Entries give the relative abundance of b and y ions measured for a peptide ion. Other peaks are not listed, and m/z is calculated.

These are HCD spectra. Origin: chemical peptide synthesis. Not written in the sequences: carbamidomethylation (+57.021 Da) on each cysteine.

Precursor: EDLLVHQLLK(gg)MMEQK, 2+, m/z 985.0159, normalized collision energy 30
245.077	26 [b(2)]
275.171	55 [y(2)]
358.161	100 [b(3)]
471.245	69 [b(4)]
535.254	28 [y(4)]
666.295	52 [y(5)]
700.363	72 [y(10)²⁺]
707.372	29 [b(6)]
835.431	44 [b(7)]
862.981	51 [y(13)²⁺]
908.433	47 [y(6)]
948.515	42 [b(8)]
1134.601	45 [y(8)]
1262.660	51 [y(9)]
1399.719	82 [y(10)]
1498.787	31 [y(11)]

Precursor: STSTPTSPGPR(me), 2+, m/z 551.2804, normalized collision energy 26
189.087	24 [b(2)]
189.135	1 [y(1)]
276.119	1 [b(3)]
363.201	41 [y(7)²⁺]
377.167	7 [b(4)]
413.725	10 [y(8)²⁺]
440.262	13 [y(4)]
527.294	6 [y(5)]
628.341	6 [y(6)]
725.394	100 [y(7)]
826.442	7 [y(8)]
913.474	18 [y(9)]

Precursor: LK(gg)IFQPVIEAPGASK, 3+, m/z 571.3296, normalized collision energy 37
147.113	2 [y(1)]
230.132	3 [y(5)²⁺]
234.145	11 [y(2)]
305.182	6 [y(3)]
308.694	4 [b(4)²⁺]
356.229	17 [b(2)]
362.203	8 [y(4)]
372.724	11 [b(5)²⁺]
421.250	3 [b(6)²⁺]
459.256	100 [y(5)]
469.313	17 [b(3)]
484.774	2 [y(10)²⁺]
530.293	33 [y(6)]
616.382	19 [b(4)]
659.336	32 [y(7)]
744.440	55 [b(5)]
772.420	47 [y(8)]
871.488	6 [y(9)]
940.561	3 [b(7)]
968.541	4 [y(10)]

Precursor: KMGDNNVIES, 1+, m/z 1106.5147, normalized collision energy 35
235.092	2 [y(2)]
260.143	7 [b(2)]
317.164	10 [b(3)]
348.177	2 [y(3)]
432.191	51 [b(4)]
447.245	1 [y(4)]
546.234	30 [b(5)]
660.277	52 [b(6)]
759.345	100 [b(7)]
872.429	49 [b(8)]
978.420	1 [y(9)]
1001.472	23 [b(9)]

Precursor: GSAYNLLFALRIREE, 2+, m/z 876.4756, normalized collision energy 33
145.061	9 [b(2)]
148.060	9 [y(1)]
216.098	26 [b(3)]
379.161	22 [b(4)]
433.204	37 [y(3)]
443.759	7 [y(7)²⁺]
493.204	22 [b(5)]
517.293	15 [y(8)²⁺]
546.288	46 [y(4)]
573.835	22 [y(9)²⁺]
606.288	43 [b(6)]
630.377	28 [y(10)²⁺]
660.377	7 [b(12)²⁺]
687.399	30 [y(11)²⁺]
719.372	13 [b(7)]
738.428	93 [b(13)²⁺]
768.930	43 [y(12)²⁺]
802.949	100 [b(14)²⁺]
804.449	35 [y(13)²⁺]
815.473	15 [y(6)]
847.965	13 [y(14)²⁺]
866.441	4 [b(8)]
886.510	26 [y(7)]
937.478	9 [b(9)]
1033.579	46 [y(8)]
1146.663	33 [y(9)]
1206.663	20 [b(11)]
1259.747	11 [y(10)]
1373.790	17 [y(11)]

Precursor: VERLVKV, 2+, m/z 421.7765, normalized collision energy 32
118.086	16 [y(1)]
229.118	6 [b(2)]
246.181	22 [y(2)]
249.655	3 [b(4)²⁺]
307.721	2 [y(5)²⁺]
363.237	5 [b(6)²⁺]
372.242	37 [y(6)²⁺]
385.219	31 [b(3)]
498.303	40 [b(4)]
597.372	100 [b(5)]
725.467	41 [b(6)]
743.477	57 [y(6)]

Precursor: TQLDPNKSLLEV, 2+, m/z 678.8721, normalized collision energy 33
118.086	8 [y(1)]
230.114	100 [b(2)]
247.129	7 [y(2)]
343.198	8 [b(3)]
360.213	3 [y(3)]
399.211	1 [b(7)²⁺]
442.727	4 [b(8)²⁺]
450.263	2 [y(8)²⁺]
458.225	13 [b(4)]
499.269	2 [b(9)²⁺]
669.320	4 [b(6)]
688.424	3 [y(6)]
797.415	5 [b(7)]
802.467	2 [y(7)]
884.447	14 [b(8)]
899.520	29 [y(8)]
997.531	27 [b(9)]
1014.547	7 [y(9)]
1110.615	13 [b(10)]
1127.631	9 [y(10)]
1239.658	2 [b(11)]

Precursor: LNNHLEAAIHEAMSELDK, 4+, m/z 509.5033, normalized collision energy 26
147.113	4 [y(1)]
228.134	3 [b(2)]
262.140	4 [y(2)]
361.185	2 [b(6)²⁺]
371.865	3 [b(10)³⁺]
375.224	4 [y(3)]
414.879	3 [b(11)³⁺]
438.558	3 [b(12)³⁺]
438.883	2 [y(12)³⁺]
479.236	5 [b(4)]
504.266	2 [y(4)]
530.242	9 [y(9)²⁺]
557.294	2 [b(10)²⁺]
565.279	13 [y(15)³⁺]
586.784	3 [y(10)²⁺]
591.298	7 [y(5)]
603.293	31 [y(16)³⁺]
621.815	1 [b(11)²⁺]
622.303	5 [y(11)²⁺]
630.300	11 [b(17)³⁺]
641.307	100 [y(17)³⁺]
657.333	5 [b(12)²⁺]
657.822	15 [y(12)²⁺]
722.339	13 [y(6)]
722.854	7 [b(13)²⁺]
766.370	1 [b(14)²⁺]
778.885	6 [y(14)²⁺]
793.376	8 [y(7)]
830.891	2 [b(15)²⁺]
847.414	4 [y(15)²⁺]
863.437	3 [b(8)]
922.419	8 [y(8)]
976.521	1 [b(9)]
1059.478	2 [y(9)]

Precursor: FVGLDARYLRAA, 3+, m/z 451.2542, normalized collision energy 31
247.144	3 [b(2)]
375.224	2 [y(6)²⁺]
410.743	31 [y(7)²⁺]
468.257	3 [y(8)²⁺]
518.285	2 [b(9)²⁺]
524.799	2 [y(9)²⁺]
553.309	100 [y(10)²⁺]
593.341	2 [y(5)]
602.844	25 [y(11)²⁺]

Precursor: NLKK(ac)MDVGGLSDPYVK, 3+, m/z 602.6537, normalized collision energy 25
147.113	12 [y(1)]
228.134	11 [b(2)]
246.181	2 [y(2)]
356.229	2 [b(3)]
386.705	33 [b(6)²⁺]
411.224	8 [y(7)²⁺]
436.239	6 [b(7)²⁺]
464.750	9 [b(8)²⁺]
468.245	7 [y(9)²⁺]
493.260	17 [b(9)²⁺]
506.297	45 [y(4)]
517.779	3 [y(10)²⁺]
526.335	3 [b(4)]
549.802	8 [b(10)²⁺]
593.318	10 [b(11)²⁺]
621.324	15 [y(5)]
650.832	3 [b(12)²⁺]
657.375	10 [b(5)]
708.356	88 [y(6)]
772.402	42 [b(6)]
780.890	3 [b(14)²⁺]
789.913	25 [y(14)²⁺]
821.440	15 [y(7)]
830.424	3 [b(15)²⁺]
846.455	10 [y(15)²⁺]
871.471	19 [b(7)]
878.462	36 [y(8)]
928.492	7 [b(8)]
935.483	100 [y(9)]
985.514	26 [b(9)]
1034.552	7 [y(10)]
1149.579	2 [y(11)]

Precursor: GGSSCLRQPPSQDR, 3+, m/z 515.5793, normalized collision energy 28
115.050	12 [b(2)]
175.119	11 [y(1)]
202.082	11 [b(3)]
289.114	2 [b(4)]
301.648	5 [y(5)²⁺]
350.175	100 [y(6)²⁺]
359.669	5 [b(7)²⁺]
418.204	3 [y(3)]
423.698	14 [b(8)²⁺]
472.224	19 [b(9)²⁺]
492.254	33 [y(8)²⁺]
505.237	16 [y(4)]
520.751	3 [b(10)²⁺]
548.797	47 [y(9)²⁺]
602.289	73 [y(5)]
628.812	75 [y(10)²⁺]
672.328	84 [y(11)²⁺]
699.342	55 [y(6)]
715.844	58 [y(12)²⁺]
718.330	11 [b(7)]
827.401	6 [y(7)]
846.389	25 [b(8)]